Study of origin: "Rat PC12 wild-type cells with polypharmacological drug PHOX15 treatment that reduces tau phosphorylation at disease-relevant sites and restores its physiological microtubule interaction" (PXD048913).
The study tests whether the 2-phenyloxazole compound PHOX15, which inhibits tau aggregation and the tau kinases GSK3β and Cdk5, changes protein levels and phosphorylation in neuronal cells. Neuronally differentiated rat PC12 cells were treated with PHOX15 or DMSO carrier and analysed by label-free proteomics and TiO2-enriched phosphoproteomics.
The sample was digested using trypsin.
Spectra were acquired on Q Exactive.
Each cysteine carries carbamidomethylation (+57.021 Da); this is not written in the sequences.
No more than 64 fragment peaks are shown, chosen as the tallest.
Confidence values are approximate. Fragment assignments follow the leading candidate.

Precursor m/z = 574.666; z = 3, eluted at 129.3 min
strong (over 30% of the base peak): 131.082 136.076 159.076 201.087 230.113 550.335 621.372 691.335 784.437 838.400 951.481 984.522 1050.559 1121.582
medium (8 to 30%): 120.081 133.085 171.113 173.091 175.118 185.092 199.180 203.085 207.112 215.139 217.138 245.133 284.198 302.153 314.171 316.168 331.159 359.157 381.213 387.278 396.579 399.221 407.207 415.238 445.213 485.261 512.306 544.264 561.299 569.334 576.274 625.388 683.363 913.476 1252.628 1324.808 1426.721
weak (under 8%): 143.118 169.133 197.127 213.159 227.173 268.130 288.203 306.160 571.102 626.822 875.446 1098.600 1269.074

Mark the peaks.
y1 +R (175.118) | y2 +L (288.203) | y3 +V (387.278) | y4 +Y (550.335) | y5 +A (621.372) | y6 +Y (784.437) | y7 +E (913.476) | y8 +A (984.522) | b2 +II (227.173) | b5 +SPT (512.306) | b6 +L (625.388) | a2 (199.180) | int. LAE (314.171) | int. ISPT (399.221) | immonium Y (136.076)

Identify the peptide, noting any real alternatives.
IISPTLLAEYAYVLR
Estimated confidence: secure, 99%
Next best: none

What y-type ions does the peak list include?
y1, y2, y3, y4, y5, y6, y7 and y8.